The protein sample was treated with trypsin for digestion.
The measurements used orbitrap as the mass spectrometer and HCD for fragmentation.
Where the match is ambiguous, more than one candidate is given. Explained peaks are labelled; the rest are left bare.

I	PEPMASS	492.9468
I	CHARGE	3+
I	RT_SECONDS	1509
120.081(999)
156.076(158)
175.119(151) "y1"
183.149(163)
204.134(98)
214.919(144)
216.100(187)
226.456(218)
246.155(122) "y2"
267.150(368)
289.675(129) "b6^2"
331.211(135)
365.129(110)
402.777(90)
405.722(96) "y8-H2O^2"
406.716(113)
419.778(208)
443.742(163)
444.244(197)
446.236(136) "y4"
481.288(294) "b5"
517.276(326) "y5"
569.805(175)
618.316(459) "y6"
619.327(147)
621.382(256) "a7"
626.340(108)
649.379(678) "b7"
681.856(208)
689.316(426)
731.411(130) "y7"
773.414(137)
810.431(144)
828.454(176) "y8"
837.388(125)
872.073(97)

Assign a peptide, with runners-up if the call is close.
RGPVAPAPLTAAEAR
ID confidence: 0.99

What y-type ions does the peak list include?
y1, y2, y4, y5, y6, y7 and y8.

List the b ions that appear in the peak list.
b5, b6 and b7.

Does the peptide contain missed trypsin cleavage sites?
1 altogether: after R1.